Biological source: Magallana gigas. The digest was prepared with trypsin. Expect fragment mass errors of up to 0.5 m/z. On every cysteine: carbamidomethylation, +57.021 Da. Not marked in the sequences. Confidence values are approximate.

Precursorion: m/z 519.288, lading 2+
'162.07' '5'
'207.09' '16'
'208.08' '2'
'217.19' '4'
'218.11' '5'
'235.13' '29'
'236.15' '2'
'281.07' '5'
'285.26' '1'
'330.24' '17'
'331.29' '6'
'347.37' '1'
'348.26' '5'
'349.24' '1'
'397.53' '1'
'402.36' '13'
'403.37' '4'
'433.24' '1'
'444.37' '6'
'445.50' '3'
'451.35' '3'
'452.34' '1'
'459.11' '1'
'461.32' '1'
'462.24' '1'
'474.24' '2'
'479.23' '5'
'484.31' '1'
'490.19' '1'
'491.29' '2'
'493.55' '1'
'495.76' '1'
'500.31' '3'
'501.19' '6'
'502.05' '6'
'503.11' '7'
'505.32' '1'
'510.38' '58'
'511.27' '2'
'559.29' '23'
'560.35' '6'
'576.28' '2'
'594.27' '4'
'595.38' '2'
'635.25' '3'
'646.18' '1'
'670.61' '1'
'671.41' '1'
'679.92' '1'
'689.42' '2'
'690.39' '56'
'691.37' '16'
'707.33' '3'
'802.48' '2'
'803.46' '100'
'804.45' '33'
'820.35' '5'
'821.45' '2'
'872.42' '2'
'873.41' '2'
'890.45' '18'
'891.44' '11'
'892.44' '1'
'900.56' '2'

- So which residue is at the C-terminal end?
  K = lysine.

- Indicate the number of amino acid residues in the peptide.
  It contains 9 residues.

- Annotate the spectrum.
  {"a2": 207.09, "b2-18": 217.19, "y2": 218.11, "b2": 235.13, "b3-18": 330.24, "b3": 348.26, "y7(2+)": 402.36, "y4": 444.37, "y4 M+1": 445.50, "b4": 479.23, "precursor-18(2+)": 510.38, "y5": 559.29, "y5 M+1": 560.35, "b5": 594.27, "b5 M+1": 595.38, "y6": 690.39, "y6 M+1": 691.37, "b6": 707.33, "b7-18": 802.48, "y7": 803.46, "y7 M+1": 804.45, "b7": 820.35, "b7 M+1": 821.45, "y8": 890.45}

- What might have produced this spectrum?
  FSLMDLLAK (99%)

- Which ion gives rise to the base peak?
  The peak at m/z 803.46 belongs to y7, i.e. the last 7 residues (LMDLLAK), charge 1+.

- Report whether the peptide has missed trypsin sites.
  Zero.

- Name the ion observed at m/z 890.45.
  The ion y8 accounts for m/z 890.45: the last 8 residues (SLMDLLAK), charge 1+.